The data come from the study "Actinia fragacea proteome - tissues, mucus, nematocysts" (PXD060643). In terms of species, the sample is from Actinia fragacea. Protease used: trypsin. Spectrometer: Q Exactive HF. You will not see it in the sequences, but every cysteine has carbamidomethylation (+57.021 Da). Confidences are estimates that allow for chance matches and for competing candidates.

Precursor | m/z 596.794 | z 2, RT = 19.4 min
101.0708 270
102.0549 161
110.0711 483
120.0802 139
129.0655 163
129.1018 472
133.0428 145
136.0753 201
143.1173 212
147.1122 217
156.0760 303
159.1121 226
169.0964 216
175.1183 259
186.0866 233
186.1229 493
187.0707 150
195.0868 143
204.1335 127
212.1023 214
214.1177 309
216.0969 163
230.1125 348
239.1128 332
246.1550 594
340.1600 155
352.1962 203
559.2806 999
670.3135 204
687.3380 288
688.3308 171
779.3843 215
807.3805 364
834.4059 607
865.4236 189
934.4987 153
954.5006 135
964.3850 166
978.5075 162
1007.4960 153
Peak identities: 186.12 y2-H2O | 129.10 y1-H2O | 807.38 y8 | 186.09 b2 | 147.11 y1 | 1007.50 y10 | 204.13 y2
Call: ANSLSNLDSSGK - 90%
PTMs: none; Calculated mass: 1191.5731 Da; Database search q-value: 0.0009; Protein: Endoplasmic reticulum junction formation protein lunapark (LOC116302941, A0A6P8INY7); Residues: 228-239; Observed mass: 1191.573 Da; Stretches of unproven order: A1-N2, S3-L4, S5-S10